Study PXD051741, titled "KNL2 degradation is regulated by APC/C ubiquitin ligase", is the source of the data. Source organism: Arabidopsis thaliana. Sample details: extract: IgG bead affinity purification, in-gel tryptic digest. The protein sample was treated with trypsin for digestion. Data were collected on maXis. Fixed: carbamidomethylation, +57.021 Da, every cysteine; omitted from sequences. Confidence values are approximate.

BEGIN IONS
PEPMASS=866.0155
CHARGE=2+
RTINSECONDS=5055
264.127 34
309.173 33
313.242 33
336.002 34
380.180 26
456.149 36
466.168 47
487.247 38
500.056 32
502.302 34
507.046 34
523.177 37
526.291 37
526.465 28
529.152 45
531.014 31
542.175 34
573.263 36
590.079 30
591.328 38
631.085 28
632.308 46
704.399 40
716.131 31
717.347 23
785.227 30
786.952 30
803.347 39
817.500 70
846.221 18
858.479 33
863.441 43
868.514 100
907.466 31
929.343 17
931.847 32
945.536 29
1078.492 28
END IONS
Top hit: QLLFLEVAILPFATR - 0.90
Mods: none | Formula: C84H135N19O20 | Monoisotopic mass: 1730.0131 Da | Precursor mass error: +1.9 ppm | Explained intensity: 13% | Bonds covered: 4 of 14 | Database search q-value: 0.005 | From protein: Sister-chromatid cohesion protein 3 (SCC3, O82265) | Organism: Arabidopsis thaliana | Neutral mass: 1730.016 Da | Order not shown by the fragments: Q1-F4, L5-A8, P11-R15
Identified fragments: b4 (502.302), y5 (591.328), y6 (704.399), y7 (817.500)